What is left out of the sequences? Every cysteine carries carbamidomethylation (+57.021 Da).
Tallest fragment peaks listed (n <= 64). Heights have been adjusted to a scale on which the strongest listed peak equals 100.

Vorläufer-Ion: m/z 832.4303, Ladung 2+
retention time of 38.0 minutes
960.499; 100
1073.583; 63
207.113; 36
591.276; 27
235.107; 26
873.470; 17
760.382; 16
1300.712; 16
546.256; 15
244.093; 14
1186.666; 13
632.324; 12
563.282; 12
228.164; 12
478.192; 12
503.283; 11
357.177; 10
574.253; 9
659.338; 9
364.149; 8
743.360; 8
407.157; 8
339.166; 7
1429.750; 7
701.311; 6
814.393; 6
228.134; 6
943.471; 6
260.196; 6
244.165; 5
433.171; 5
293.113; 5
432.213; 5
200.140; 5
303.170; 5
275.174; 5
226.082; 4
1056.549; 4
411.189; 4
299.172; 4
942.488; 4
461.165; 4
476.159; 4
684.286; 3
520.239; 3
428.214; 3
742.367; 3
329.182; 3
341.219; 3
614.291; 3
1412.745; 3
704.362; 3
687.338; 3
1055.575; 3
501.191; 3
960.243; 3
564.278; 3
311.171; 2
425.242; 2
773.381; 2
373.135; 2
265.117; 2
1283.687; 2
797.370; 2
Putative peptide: AYENLISLQENELK
Estimated probability: 99%
Alternative assignments: nothing close
Chemical formula: C73H118N18O26
Explained intensity: 83%
Bonds covered: 10 of 13
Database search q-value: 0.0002
Precursor neutral mass: 1662.846 Da
Matched peaks:
960.499	y8
1073.583	y9
207.113	a2
591.276	b5
235.107	b2
873.470	y7
760.382	y6
1300.712	y11
244.093	int(EN)
1186.666	y10
632.324	y5
563.282	a5
478.192	b4
503.283	y4
357.177	int(ENL)
574.253	b5-NH3
364.149	b3
743.360	y6-NH3
407.157	int(YEN)
339.166	int(ENL-H2O)
1429.750	y12
228.134	int(NL)
943.471	y8-NH3
260.196	y2
293.113	int(YE)
200.140	int(NL-CO)
226.082	int(EN-H2O)
1056.549	y9-NH3
942.488	y8-H2O
461.165	b4-NH3
520.239	int(YENL)
742.367	y6-H2O
329.182	int(SLQ)
341.219	int(NLI)
704.362	b6
687.338	b6-NH3
1055.575	y9-H2O
501.191	int(QENE)
311.171	int(SLQ-H2O)
773.381	b7-H2O
373.135	int(ENE)
265.117	int(YE-CO)
1283.687	y11-NH3

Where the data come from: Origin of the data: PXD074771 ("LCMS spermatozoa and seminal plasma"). Sample source (organism): Equus caballus. Enzyme: trypsin. MS/MS on Q Exactive HF, fragmentation by HCD.